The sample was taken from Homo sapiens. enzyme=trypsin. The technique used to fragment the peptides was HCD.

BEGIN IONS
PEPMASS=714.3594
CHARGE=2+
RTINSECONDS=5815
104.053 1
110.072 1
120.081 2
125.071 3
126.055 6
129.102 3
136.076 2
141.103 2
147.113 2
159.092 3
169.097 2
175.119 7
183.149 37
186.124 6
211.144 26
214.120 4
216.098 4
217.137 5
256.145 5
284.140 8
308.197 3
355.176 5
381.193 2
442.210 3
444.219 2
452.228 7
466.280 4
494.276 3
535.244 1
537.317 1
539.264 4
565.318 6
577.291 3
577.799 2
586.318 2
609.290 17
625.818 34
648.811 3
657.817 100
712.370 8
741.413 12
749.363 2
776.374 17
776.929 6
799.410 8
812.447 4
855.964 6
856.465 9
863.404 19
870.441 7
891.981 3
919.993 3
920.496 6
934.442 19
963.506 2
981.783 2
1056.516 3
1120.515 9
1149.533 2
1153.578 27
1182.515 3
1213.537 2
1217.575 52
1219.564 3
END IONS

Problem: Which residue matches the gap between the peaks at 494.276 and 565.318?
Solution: The distance between the peaks is 71.042, which fits the residue mass of alanine (A), 71.037.

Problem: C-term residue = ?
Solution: R = arginine.

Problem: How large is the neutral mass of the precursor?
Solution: (m/z − 1.00728) × 2 = 1426.704 Da.

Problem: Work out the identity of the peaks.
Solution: y1 at 175.12, y6 at 776.37, y7 at 863.40, y8 at 934.44, y9 at 1120.52, y10 at 1217.58, y10 2+ at 609.29, y11 2+ at 657.82, b2 at 211.14, b3 at 308.20, b4 at 494.28, b5 at 565.32, y6-CH4SO at 712.37, y7-CH4SO at 799.41, y8-CH4SO at 870.44, y10-CH4SO at 1153.58, y10-CH4SO 2+ at 577.29, y11-CH4SO 2+ at 625.82, y11-H2O 2+ at 648.81, a2 at 183.15, a4 at 466.28, a5 at 537.32, PW-CO internal at 256.15, PW internal at 284.14, PWA internal at 355.18, PPW internal at 381.19, PWAS internal at 442.21, PPWA internal at 452.23, PPWAS internal at 539.26, immonium M at 104.05, immonium W at 159.09

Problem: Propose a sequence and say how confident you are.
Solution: LPPWASPQTM[Oxidation]QR
Confidence: secure, 99%

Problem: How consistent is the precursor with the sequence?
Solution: The calculated m/z comes out at 714.3586, for an error of +1.1 ppm.

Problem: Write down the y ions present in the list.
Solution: y1, y6, y7, y8, y9, y10 and y11.

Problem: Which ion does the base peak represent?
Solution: The signal at m/z 657.817 corresponds to y11 2+, namely the last 11 residues (PPWASPQTMQR), charge 2+.